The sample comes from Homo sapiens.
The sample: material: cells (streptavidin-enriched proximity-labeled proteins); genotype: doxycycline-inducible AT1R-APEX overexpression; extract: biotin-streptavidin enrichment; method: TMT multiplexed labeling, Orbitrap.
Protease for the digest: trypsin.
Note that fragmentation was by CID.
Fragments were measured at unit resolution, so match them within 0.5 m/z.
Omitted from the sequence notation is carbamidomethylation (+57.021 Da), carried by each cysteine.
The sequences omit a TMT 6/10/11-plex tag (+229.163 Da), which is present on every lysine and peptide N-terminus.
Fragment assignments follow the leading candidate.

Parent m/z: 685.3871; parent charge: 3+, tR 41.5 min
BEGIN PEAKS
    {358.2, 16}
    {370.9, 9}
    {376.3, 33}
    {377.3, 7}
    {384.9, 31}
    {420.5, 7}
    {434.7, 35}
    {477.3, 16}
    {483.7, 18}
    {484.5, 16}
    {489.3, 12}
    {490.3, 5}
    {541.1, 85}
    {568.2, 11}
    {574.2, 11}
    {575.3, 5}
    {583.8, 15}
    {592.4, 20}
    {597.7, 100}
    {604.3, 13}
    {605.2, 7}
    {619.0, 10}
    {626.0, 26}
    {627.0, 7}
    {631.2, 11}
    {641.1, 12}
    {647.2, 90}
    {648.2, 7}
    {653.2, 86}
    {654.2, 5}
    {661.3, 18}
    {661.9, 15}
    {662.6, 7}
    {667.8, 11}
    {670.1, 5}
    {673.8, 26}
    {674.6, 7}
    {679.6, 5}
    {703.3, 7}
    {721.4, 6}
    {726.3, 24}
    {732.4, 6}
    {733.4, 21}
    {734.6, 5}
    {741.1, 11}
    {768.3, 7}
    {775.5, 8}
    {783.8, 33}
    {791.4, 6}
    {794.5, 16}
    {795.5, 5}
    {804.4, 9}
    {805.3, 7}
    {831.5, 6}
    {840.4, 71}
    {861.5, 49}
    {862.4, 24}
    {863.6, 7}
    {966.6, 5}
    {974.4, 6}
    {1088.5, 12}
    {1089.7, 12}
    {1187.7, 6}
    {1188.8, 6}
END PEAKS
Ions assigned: 597.7 is b9++, 541.1 is b8++, 840.4 is b14++, 861.5 is y6, 434.7 is b6++, 376.3 is y1, 783.8 is b13++, 384.9 is b5++, 626.0 is b10++, 862.4 is y6 isotope, 726.3 is b12++, 733.4 is y4, 483.7 is b7++, 661.3 is b11++, 358.2 is y1-H2O, 604.3 is y3, 1088.5 is y8, 489.3 is y2, 631.2 is b4, 804.4 is y5, 605.2 is y3 isotope, 768.3 is b5, 377.3 is y1 isotope, 974.4 is y7, 1187.7 is y9, 734.6 is y4 isotope, 490.3 is y2 isotope, 679.6 is precursor-H2O+++, 966.6 is b7
Peptide matches:
1) AIGCHVVNIGAEDLK (99%)
Modified residues: only the fixed ones; Theoretical neutral mass: 2053.1396 Da; Protein match: Plastin-2 (LCP1, P13796); Precursor neutral mass: 2053.139 Da; Specificity: one end was not made by the enzyme; Order not shown by the fragments: A1-C4